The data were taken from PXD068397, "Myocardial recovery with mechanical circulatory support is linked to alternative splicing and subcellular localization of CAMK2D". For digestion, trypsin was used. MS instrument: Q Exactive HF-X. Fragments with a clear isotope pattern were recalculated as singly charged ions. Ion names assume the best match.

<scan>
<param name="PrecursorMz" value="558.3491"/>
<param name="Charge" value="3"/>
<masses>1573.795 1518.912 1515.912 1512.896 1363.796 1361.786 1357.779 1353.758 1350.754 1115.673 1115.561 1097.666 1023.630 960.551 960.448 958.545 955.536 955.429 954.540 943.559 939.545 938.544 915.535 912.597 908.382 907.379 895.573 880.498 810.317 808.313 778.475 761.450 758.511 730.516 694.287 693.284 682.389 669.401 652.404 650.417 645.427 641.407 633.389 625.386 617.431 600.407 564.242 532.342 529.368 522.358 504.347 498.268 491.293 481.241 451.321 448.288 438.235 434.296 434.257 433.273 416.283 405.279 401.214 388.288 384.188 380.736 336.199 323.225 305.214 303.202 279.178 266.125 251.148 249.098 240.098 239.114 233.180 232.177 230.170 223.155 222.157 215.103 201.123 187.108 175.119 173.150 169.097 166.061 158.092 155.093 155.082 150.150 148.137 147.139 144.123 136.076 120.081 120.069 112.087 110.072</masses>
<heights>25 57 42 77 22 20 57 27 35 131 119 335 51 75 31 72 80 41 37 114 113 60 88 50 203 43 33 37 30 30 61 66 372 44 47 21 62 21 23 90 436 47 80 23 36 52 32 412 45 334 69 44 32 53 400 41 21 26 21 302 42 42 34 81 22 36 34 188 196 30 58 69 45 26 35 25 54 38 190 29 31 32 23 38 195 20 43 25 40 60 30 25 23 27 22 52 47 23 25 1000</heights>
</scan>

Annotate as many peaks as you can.
y1 451.32; y2 522.36; y3 650.42; y4 778.48; y5 915.54; b1 433.27; b2 532.34; b3 645.43; b4 758.51; b5 895.57; b5^2 448.29; b6 1023.63; y1-NH3 434.30; y3-NH3 633.39; y4-NH3 761.45; a1 405.28; a2 504.35; a3 617.43; a4 730.52; internal HQ 266.13; imm H 110.07; cleaved tag 305.21

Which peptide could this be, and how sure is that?
(tmtpro)-QVLLHQQAK(tmtpro)
Certainty: 0.99

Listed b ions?
b1, b2, b3, b4, b5 and b6.

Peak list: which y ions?
y1, y2, y3, y4 and y5.

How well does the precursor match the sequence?
Calc. m/z 558.3500, error -1.6 ppm.

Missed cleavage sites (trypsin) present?
No missed cleavages.